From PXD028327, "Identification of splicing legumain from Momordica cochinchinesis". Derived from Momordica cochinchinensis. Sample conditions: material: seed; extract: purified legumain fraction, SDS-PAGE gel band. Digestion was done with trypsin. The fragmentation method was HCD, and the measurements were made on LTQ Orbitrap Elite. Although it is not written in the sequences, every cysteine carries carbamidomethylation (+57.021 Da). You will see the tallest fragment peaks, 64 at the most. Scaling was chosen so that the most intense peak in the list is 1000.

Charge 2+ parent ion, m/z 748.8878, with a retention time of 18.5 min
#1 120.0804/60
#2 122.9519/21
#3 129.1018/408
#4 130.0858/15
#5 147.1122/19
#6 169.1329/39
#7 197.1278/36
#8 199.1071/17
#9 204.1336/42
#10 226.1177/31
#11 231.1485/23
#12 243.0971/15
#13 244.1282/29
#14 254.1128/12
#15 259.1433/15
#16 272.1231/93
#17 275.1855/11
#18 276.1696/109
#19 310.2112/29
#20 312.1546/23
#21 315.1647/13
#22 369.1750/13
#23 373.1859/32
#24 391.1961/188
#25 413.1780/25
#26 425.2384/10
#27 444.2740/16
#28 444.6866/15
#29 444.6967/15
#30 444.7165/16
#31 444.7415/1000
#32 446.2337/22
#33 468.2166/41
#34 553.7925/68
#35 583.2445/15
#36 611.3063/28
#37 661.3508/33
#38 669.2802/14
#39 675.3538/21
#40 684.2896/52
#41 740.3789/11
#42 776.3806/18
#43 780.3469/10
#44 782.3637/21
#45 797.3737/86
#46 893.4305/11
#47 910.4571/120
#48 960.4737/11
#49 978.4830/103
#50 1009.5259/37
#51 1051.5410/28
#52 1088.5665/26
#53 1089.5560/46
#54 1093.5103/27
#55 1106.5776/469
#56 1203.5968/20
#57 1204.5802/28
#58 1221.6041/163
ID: FKDPVLLTDNQGK and a sodium ion in place of a proton (+21.982 Da), position not fixed by the fragments
Estimated confidence: good, 90%
Matched peaks:
#1 120.0804/60 "imm F"
#2 122.9519/21 "none"
#3 129.1018/408 "y1-18"
#4 130.0858/15 "y1-17"
#5 147.1122/19 "y1"
#6 169.1329/39 "internal PV-28"
#7 197.1278/36 "internal PV"
#8 199.1071/17 "none"
#9 204.1336/42 "y2"
#10 226.1177/31 "none"
#11 231.1485/23 "none"
#12 243.0971/15 "none"
#13 244.1282/29 "internal KD"
#14 254.1128/12 "none"
#15 259.1433/15 "b2-17"
#16 272.1231/93 "none"
#17 275.1855/11 "none"
#18 276.1696/109 "b2"
#19 310.2112/29 "internal PVL"
#20 312.1546/23 "internal DPV"
#21 315.1647/13 "y3-17"
#22 369.1750/13 "none"
#23 373.1859/32 "b3-18"
#24 391.1961/188 "b3"
#25 413.1780/25 "none"
#26 425.2384/10 "internal DPVL"
#27 444.2740/16 "none"
#28 444.6866/15 "none"
#29 444.6967/15 "none"
#30 444.7165/16 "none"
#31 444.7415/1000 "none"
#32 446.2337/22 "y4"
#33 468.2166/41 "none"
#34 553.7925/68 "y10^2+"
#35 583.2445/15 "y5"
#36 611.3063/28 "y11^2+"
#37 661.3508/33 "internal PVLLTD(na)"
#38 669.2802/14 "none"
#39 675.3538/21 "y12^2+"
#40 684.2896/52 "y6"
#41 740.3789/11 "precursor-17^2+"
#42 776.3806/18 "none"
#43 780.3469/10 "y7-17"
#44 782.3637/21 "none"
#45 797.3737/86 "y7"
#46 893.4305/11 "y8-17"
#47 910.4571/120 "y8"
#48 960.4737/11 "none"
#49 978.4830/103 "none"
#50 1009.5259/37 "y9"
#51 1051.5410/28 "b9"
#52 1088.5665/26 "y10-18"
#53 1089.5560/46 "y10-17"
#54 1093.5103/27 "none"
#55 1106.5776/469 "y10"
#56 1203.5968/20 "y11-18"
#57 1204.5802/28 "y11-17"
#58 1221.6041/163 "y11"